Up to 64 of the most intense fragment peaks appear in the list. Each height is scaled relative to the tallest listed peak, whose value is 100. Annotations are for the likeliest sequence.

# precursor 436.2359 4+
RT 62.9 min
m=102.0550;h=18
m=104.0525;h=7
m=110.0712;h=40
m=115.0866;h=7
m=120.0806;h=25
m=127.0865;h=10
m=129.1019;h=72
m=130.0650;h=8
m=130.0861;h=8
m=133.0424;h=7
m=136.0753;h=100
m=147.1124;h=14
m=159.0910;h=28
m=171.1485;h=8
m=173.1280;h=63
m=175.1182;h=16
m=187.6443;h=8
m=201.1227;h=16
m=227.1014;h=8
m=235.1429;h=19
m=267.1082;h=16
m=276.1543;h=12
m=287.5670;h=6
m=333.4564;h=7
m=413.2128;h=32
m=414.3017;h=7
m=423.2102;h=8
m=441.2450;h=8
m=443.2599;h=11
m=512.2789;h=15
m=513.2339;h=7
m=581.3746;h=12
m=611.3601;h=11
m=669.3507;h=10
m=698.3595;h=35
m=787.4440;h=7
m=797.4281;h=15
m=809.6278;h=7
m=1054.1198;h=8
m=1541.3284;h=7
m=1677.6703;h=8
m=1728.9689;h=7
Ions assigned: y1 +K at 147.1124, y2 +E at 276.1543, y3 +H at 413.2128, y4 +V at 512.2789, y5 +W at 698.3595, y6 +V at 797.4281, b2 +LS at 201.1227, y1-H2O at 129.1019, y1-NH3 at 130.0861, a2 at 173.1280, internal PE at 227.1014, internal HE at 267.1082, internal WVH at 423.2102, internal SLKN at 443.2599, imm E at 102.0550, imm H at 110.0712, imm Y at 136.0753, imm W at 159.0910
Possible peptides:
  LSLKNPEYVWVHEK, probability 99%
Mods: none
Molecular formula: C82H124N20O22
Mass error: -3.1 ppm
Share of listed intensity explained: 69%
Protein: Probable ATP-dependent RNA helicase DDX10 (DDX10, Q13206)
Protein's organism: Homo sapiens
Residues the ladder does not order: L1-S2, L3-Y8

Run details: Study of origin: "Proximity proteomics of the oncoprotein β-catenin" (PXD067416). Biological source: Homo sapiens. Sample conditions: strain: HEK293T; material: cells, streptavidin pull-down of biotinylated proteins; treatment: biotin; dose: 500 µM biotin; time: 3 h biotin labelling; medium: DMEM with 10% fetal bovine serum. Protease for the digest: trypsin. Instrument: LTQ Orbitrap Velos; fragmentation: HCD.